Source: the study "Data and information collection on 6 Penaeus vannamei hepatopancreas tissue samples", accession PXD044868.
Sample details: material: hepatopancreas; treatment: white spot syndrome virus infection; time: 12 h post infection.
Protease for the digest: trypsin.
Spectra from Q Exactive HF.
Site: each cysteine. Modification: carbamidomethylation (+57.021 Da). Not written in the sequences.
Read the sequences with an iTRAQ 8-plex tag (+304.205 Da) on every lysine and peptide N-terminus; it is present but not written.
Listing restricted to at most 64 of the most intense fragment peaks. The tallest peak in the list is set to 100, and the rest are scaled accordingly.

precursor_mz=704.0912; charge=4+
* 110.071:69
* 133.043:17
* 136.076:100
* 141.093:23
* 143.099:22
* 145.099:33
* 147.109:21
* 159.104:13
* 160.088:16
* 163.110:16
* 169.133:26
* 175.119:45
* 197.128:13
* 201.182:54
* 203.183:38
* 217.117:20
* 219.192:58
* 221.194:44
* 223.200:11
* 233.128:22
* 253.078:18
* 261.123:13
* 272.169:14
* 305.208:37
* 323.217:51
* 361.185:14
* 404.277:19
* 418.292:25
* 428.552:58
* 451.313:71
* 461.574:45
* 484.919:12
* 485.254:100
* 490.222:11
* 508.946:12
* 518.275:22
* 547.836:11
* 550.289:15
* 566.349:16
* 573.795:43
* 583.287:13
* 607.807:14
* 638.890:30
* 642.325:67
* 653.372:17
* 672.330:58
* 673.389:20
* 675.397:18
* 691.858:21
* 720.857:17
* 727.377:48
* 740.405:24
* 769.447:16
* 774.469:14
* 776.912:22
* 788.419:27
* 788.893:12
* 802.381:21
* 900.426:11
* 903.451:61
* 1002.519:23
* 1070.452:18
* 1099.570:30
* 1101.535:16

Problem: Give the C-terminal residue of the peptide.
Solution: Lysine, i.e. K.

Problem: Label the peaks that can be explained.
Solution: 451.313: y(1) +K; 566.349: y(2) +D; 653.372: y(3) +S; 740.405: y(4) +S; 900.426: y(5) +C; 418.292: b(1) +I; 769.447: b(4) +VHD; 607.807: b(8)(2+); 672.330: b(9)(2+) +E; 720.857: b(10)(2+) +P; 802.381: b(11)(2+) +Y; 110.071: immonium H; 133.043: immonium C(cam); 136.076: immonium Y; 305.208: intact tag

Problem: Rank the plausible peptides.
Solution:
#1 IVHDPSM(+15.99)NEPYFYCSSDK	99%

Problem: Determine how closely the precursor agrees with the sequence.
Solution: The error is +2.1 ppm, given a calculated m/z of 704.0897.

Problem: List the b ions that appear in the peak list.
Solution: b1, b4, b8, b9, b10 and b11.

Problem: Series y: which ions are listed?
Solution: y1, y2, y3, y4 and y5.